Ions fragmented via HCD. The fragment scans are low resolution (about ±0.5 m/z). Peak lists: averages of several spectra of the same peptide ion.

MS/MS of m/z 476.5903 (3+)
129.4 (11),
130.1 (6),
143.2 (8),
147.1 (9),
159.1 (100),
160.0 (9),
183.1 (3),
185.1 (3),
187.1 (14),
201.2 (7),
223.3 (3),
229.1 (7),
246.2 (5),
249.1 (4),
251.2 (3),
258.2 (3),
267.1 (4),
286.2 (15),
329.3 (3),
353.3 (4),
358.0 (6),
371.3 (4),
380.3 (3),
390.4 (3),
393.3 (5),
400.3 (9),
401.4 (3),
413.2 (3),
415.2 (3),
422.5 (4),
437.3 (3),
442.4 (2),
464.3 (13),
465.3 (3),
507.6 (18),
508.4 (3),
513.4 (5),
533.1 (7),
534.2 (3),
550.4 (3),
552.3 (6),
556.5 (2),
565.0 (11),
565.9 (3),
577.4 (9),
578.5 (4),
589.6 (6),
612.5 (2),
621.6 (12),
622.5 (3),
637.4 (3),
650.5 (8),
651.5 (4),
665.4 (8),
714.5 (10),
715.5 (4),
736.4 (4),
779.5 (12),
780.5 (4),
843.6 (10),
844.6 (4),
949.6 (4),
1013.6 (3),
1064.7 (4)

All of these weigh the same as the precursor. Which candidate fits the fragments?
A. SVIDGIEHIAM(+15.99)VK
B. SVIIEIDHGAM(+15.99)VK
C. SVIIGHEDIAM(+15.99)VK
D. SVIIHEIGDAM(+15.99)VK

A
Matched b and y ion counts: 15 for A, 10 for B, 11 for C and 10 for D.

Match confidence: secure
Fragment annotation: 147.1 = y1, 246.2 = y2, 393.3 = y3, 464.3 = y4, 577.4 = y5, 843.6 = y7, 422.5 = y7^2, 1013.6 = y9, 507.6 = y9^2, 565.0 = y10^2, 621.6 = y11^2, 187.1 = b2, 415.2 = b4, 130.1 = y1-NH3, 159.1 = a2, 714.5 = y6 or b7, 465.3 = y4 M+1, 578.5 = y5 M+1, 844.6 = y7 M+1